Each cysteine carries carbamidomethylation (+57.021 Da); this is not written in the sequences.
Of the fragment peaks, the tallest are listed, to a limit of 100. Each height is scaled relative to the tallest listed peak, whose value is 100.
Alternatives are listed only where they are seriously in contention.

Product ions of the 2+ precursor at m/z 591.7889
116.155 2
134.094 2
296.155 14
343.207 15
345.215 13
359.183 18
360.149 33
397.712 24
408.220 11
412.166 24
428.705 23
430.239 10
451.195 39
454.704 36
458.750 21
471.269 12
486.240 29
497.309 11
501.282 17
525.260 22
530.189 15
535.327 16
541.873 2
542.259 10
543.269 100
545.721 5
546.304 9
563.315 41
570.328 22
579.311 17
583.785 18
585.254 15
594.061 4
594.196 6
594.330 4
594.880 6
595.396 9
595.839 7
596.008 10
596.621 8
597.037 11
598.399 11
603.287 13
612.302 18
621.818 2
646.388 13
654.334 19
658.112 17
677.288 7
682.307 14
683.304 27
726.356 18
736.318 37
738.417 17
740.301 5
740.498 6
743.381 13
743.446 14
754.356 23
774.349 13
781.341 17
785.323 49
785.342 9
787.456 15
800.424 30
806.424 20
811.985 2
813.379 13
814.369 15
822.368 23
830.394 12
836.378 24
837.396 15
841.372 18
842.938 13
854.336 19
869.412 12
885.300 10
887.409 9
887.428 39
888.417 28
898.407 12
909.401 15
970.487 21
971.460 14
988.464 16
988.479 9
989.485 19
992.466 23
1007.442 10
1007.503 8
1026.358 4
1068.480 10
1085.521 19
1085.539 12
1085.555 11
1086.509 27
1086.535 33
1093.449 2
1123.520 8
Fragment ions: {"296.155": "b3+", "343.207": "y3+", "360.149": "int TGSN", "430.239": "y4+", "486.240": "y10-NH3++", "501.282": "y5+", "543.269": "y11++", "612.302": "y6-NH3+", "682.307": "b7+", "726.356": "y7-NH3+", "736.318": "b8-NH3+", "743.381": "y7+", "813.379": "y8-NH3+", "822.368": "b9-H2O+", "869.412": "y9-H2O+", "887.428": "y9+", "970.487": "y10-H2O+", "971.460": "y10-NH3+", "988.479": "y10+", "1085.539": "y11+"}
Best match: PPTGSNQASPAR, probability 99%
Precursor error: -13.2 ppm
Share of listed intensity explained: 28%
Cleavages seen: 7 of 11
Organism: Homo sapiens
Observed mass: 1181.563 Da

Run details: Sample: Homo sapiens. Digestion of the proteins employed trypsin. Recorded on autoflex.